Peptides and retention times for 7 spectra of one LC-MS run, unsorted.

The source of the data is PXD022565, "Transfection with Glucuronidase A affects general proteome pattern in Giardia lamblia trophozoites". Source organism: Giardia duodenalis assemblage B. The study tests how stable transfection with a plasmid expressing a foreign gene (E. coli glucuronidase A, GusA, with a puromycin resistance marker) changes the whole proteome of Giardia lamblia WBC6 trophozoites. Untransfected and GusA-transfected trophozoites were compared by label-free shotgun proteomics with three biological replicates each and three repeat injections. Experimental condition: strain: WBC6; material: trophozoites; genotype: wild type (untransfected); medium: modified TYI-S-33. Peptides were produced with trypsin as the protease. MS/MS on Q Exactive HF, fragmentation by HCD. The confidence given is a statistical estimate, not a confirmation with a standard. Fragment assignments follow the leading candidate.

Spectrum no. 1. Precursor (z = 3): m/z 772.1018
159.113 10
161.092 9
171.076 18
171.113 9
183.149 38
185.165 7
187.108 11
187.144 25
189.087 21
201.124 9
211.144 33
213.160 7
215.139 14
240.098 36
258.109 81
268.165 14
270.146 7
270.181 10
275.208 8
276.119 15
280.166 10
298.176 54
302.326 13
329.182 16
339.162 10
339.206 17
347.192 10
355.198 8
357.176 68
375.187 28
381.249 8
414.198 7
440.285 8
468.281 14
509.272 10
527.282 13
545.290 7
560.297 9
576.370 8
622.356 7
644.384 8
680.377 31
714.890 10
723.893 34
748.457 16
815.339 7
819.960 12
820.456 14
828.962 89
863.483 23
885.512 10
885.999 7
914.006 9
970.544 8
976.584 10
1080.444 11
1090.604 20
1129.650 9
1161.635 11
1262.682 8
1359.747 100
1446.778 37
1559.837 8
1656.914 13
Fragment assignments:
y2 +KK: 275.208
y5 +STL: 576.370
y7 +TA: 748.457
y8 +D: 863.483
y10 +NI: 1090.604
y11 +A: 1161.635
y12 +T: 1262.682
y13 +P: 1359.747
y13(2+): 680.377
y14 +S: 1446.778
y14(2+): 723.893
y16 +PL: 1656.914
y16(2+): 828.962
y17(2+) +L: 885.512
y18(2+) +G: 914.006
b2 +ST: 189.087
b3 +S: 276.119
b4 +V: 375.187
b6 +IG: 545.290
y14-H2O(2+): 714.890
y16-H2O(2+): 819.960
y16-NH3(2+): 820.456
b2-H2O: 171.076
b3-H2O: 258.109
b4-H2O: 357.176
b6-H2O: 527.282
a2: 161.092
a4: 347.192
int(SV-CO): 159.113
int(IG): 171.113
int(LP-CO): 183.149
int(VI-CO): 185.165
int(SV): 187.108
int(TL-CO): 187.144
int(LS): 201.124
int(LP): 211.144
int(VI): 213.160
int(TL): 215.139
int(GLP): 268.165
int(PTA): 270.146
int(VIG): 270.181
int(PLS-H2O): 280.166
int(PLS): 298.176
int(IGLP): 381.249
int(ANID): 414.198
Plausible peptides:
1) STSVIGLPLSPTANIDTASTLKK | confident
Recorded at 43.7 min

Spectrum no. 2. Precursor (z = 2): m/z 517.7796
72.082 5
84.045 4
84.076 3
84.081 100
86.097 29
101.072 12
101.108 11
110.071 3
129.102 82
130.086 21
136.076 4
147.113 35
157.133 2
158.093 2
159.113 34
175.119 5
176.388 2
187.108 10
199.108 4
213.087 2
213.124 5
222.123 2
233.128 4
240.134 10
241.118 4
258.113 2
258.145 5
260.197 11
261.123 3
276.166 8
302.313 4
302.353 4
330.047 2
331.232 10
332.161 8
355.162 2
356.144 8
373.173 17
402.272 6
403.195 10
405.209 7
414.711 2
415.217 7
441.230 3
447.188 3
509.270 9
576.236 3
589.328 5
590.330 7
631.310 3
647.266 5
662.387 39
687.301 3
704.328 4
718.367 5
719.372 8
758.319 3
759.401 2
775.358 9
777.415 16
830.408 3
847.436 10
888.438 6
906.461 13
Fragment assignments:
y1 +K: 147.113
y2 +L: 260.197
y3 +A: 331.232
y4 +A: 402.272
y6 +PY: 662.387
y7 +D: 777.415
y8 +E: 906.461
b2 +KE: 258.145
b3 +D: 373.173
b6 +PYA: 704.328
b7 +A: 775.358
b8 +L: 888.438
y1-H2O: 129.102
y1-NH3: 130.086
y7-H2O: 759.401
b2-H2O: 240.134
b2-NH3: 241.118
b3-H2O: 355.162
b3-NH3: 356.144
b6-NH3: 687.301
a1: 101.108
p-NH3(2+): 509.270
int(DP): 213.087
int(PY-CO): 233.128
int(PY): 261.123
int(PYA): 332.161
int(PYAA): 403.195
int(DPYA): 447.188
imm. E-H2O: 84.045
imm. K-NH3: 84.081
imm. L/I: 86.097
imm. Y: 136.076
Plausible peptides:
1) KEDPYAALK | confident
Recorded at 19.0 min

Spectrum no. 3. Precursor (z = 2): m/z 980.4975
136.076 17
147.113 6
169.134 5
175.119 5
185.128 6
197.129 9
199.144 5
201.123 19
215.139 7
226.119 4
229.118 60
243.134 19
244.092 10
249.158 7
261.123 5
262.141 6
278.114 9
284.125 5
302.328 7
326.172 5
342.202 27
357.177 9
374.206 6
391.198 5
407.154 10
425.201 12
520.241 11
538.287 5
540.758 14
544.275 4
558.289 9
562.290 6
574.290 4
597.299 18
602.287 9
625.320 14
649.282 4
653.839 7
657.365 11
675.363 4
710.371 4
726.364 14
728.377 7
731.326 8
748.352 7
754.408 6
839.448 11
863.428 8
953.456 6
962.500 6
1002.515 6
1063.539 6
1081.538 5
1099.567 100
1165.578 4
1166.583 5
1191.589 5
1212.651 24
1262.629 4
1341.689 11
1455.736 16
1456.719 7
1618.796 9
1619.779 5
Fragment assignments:
y1 +K: 147.113
y2 +D: 262.141
y3 +Y: 425.201
y4 +I: 538.287
y5 +S: 625.320
y6 +T: 726.364
y7 +L: 839.448
y8 +Y: 1002.515
y9 +P: 1099.567
y10 +L: 1212.651
y11 +E: 1341.689
y12 +N: 1455.736
y12(2+): 728.377
y13 +Y: 1618.796
b2 +VE: 229.118
b3 +L: 342.202
b6 +YNE: 748.352
b5-NH3: 602.287
b6-NH3: 731.326
a2: 201.123
int(LT-H2O): 197.129
int(LT): 215.139
int(EL): 243.134
int(NE): 244.092
int(PY): 261.123
int(YN): 278.114
int(NEL): 357.177
int(LPY): 374.206
int(LYN): 391.198
int(YNE): 407.154
int(ELYN): 520.241
int(PYLTS): 562.290
imm. Y: 136.076
Plausible peptides:
1) VELYNELPYLTSIYDK | confident
Recorded at 54.2 min

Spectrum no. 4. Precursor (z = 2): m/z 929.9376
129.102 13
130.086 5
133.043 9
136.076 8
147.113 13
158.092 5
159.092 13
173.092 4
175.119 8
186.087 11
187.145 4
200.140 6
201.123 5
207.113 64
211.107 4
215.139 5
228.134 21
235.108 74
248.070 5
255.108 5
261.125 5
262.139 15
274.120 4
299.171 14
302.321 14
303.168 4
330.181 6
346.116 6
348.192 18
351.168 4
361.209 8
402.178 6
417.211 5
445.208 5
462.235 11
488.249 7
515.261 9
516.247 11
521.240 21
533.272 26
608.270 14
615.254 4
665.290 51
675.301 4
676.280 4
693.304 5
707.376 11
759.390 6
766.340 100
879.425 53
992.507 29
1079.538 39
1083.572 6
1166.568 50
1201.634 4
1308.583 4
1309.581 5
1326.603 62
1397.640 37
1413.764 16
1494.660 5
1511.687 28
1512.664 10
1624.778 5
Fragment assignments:
y1 +K: 147.113
y2 +D: 262.139
y3 +V: 361.209
y4 +C[+57.0215]: 521.240
y5 +S: 608.270
y6 +G: 665.290
y7 +T: 766.340
y8 +I: 879.425
y9 +L: 992.507
y10 +S: 1079.538
y11 +S: 1166.568
y12 +C[+57.0215]: 1326.603
y13 +A: 1397.640
y14 +N: 1511.687
y15 +L: 1624.778
b2 +SF: 235.108
b3 +L: 348.192
b4 +N: 462.235
b5 +A: 533.272
b6 +C[+57.0215]: 693.304
y1-H2O: 129.102
y1-NH3: 130.086
y9-NH3(2+): 488.249
y12-H2O: 1308.583
y12-NH3: 1309.581
y14-NH3: 1494.660
b3-H2O: 330.181
b4-NH3: 445.208
b5-H2O: 515.261
b5-NH3: 516.247
b6-NH3: 676.280
a2: 207.113
int(NA-CO): 158.092
int(NA): 186.087
int(IT-CO): 187.145
int(LN-CO): 200.140
int(SL): 201.123
int(IT): 215.139
int(LN): 228.134
int(C[+57.0215]S): 248.070
int(LNA): 299.171
int(NAC[+57.0215]): 346.116
imm. C(cam): 133.043
Plausible peptides:
1) SFLNAC[+57.0215]SSLITGSC[+57.0215]VDK | confident
Recorded at 41.4 min

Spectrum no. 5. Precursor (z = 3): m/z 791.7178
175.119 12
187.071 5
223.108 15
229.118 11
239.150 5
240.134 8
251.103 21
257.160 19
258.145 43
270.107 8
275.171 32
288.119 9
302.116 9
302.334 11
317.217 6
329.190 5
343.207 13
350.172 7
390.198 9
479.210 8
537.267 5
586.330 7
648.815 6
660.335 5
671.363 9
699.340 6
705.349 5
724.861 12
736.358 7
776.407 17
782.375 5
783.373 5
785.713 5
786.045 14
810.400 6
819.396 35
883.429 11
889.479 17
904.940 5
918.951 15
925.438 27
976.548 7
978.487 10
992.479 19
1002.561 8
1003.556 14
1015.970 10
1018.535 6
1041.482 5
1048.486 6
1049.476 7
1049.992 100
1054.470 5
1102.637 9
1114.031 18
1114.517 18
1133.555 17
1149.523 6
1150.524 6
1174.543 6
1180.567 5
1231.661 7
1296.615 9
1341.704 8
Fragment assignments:
y2 +QK: 275.171
y3 +D: 390.198
y4 +F: 537.267
y6 +QA: 736.358
y11(2+): 660.335
y12(2+) +E: 724.861
y13(2+) +D: 782.375
y18(2+): 1015.970
b3 +VSR: 343.207
b8: 810.400
b9 +D: 925.438
b10 +E: 1054.470
b13(2+) +AQR: 705.349
b15(2+) +LD: 819.396
b16(2+) +Q: 883.429
b17(2+) +A: 918.951
b18(2+) +F: 992.479
b19(2+) +D: 1049.992
b20(2+) +Q: 1114.031
y2-H2O: 257.160
y2-NH3: 258.145
b19-NH3(2+): 1041.482
p-H2O(3+): 785.713
p-NH3(3+): 786.045
int(LD): 229.118
Plausible peptides:
1) VSRPGSPEDEAQRLDQAFDQK | confident
Recorded at 34.5 min

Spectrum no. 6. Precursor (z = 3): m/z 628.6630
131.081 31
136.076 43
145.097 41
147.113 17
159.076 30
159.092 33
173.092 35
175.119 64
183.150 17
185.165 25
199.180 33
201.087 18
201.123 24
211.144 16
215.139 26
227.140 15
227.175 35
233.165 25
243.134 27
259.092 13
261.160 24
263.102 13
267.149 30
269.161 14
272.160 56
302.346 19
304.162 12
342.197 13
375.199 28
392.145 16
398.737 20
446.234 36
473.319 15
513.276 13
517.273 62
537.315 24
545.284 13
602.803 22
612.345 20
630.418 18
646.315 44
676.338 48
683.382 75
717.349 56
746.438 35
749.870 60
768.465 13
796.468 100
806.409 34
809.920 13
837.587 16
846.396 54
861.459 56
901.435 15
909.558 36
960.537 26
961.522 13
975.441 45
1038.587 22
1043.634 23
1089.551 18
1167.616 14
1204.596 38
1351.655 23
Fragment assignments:
y1 +R: 175.119
y2 +E: 304.162
y3 +A: 375.199
y4 +A: 446.234
y5 +A: 517.273
y6 +E: 646.315
y7 +A: 717.349
y8 +E: 846.396
y9 +E: 975.441
b4: 513.276
b5 +V: 612.345
b6 +A: 683.382
b6(2+): 342.197
b7 +L: 796.468
b7(2+): 398.737
b8 +L: 909.558
b9 +E: 1038.587
Plausible peptides:
1) DRQIVALLEEAEAAAER | confident
Recorded at 55.0 min

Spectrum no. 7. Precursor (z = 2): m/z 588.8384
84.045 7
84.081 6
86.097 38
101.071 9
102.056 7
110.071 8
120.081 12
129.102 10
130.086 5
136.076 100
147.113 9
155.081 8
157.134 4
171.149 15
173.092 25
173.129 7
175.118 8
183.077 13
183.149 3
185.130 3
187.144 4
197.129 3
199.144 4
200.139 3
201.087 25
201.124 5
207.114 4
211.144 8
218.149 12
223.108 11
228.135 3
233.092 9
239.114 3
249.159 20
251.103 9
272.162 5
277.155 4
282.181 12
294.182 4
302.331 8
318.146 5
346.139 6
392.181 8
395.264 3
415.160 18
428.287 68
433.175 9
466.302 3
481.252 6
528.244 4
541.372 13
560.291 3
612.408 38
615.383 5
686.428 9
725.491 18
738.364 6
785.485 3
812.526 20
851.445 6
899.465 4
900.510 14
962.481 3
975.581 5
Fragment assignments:
y1 +K: 147.113
y2 +A: 218.149
y4 +PL: 428.287
y5 +L: 541.372
y6 +A: 612.408
y7 +L: 725.491
y8 +S: 812.526
y9 +Y: 975.581
b2 +EA: 201.087
y1-H2O: 129.102
y1-NH3: 130.086
y2-H2O: 200.139
y2-NH3: 201.124
b2-H2O: 183.077
b3-H2O: 346.139
b4-H2O: 433.175
a1: 102.056
a2: 173.092
int(LA-CO): 157.134
int(LP-CO): 183.149
int(LA): 185.130
int(LP): 211.144
int(YS-CO): 223.108
int(YS-H2O): 233.092
int(YS): 251.103
int(SLA): 272.162
int(ALP): 282.181
int(LALP): 395.264
imm. E-H2O: 84.045
imm. K-NH3: 84.081
imm. L/I: 86.097
imm. Y: 136.076
Plausible peptides:
1) EAYSLALPLAK picked at isotope +1 | fairly confident
Further peaks fit a co-eluting peptide: LYDVAVELVR, charge 2, m/z 588.83; its peaks: y1 175.118, b2 277.155, b3 392.181, y5 615.383, y7 785.485, y8 900.510
Recorded at 41.5 min